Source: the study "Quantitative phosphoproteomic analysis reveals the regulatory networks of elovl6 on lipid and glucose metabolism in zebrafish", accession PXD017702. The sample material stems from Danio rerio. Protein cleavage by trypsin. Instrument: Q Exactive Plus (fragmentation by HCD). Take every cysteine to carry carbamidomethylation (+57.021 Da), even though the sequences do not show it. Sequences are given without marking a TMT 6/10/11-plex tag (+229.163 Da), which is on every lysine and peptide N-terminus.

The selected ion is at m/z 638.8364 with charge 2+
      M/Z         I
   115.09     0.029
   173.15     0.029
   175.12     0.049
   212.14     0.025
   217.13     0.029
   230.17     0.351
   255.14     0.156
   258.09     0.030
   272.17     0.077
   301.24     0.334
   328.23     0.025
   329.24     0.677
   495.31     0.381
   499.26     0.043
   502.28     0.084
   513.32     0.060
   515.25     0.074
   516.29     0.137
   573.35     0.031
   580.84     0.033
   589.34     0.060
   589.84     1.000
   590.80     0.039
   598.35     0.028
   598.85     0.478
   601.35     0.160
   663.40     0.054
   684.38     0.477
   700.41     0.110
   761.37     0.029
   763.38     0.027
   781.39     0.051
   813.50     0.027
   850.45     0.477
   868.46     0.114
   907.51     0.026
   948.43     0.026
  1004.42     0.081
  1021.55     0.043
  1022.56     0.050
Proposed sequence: VPS(ph)PAPFPR, probability 99%
Modifications: phosphorylation on S3
Elemental formula: C54[13C]4H91N13[15N]O16P
Backbone bonds with an ion: 5 of 8
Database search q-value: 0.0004
Protein match: AT-rich interactive domain-containing protein 1B isoform X1 (arid1b, A0A8M2B773)
Residues: 1458-1466
Protein's organism: Danio rerio
Order taken from the database: P2-S3, P4-A5, P6-F7
Peak assignments: [(175.12, "y1"), (230.17, "tag ion"), (255.14, "y2-NH3"), (272.17, "y2"), (301.24, "a1"), (329.24, "b1"), (495.31, "b3-H3PO4"), (499.26, "y4-NH3"), (516.29, "y4"), (589.84, "parent-H3PO4 2+"), (663.40, "b5-H3PO4"), (684.38, "y6"), (761.37, "b5"), (850.45, "y8-H3PO4"), (907.51, "b7-H3PO4"), (948.43, "y8")]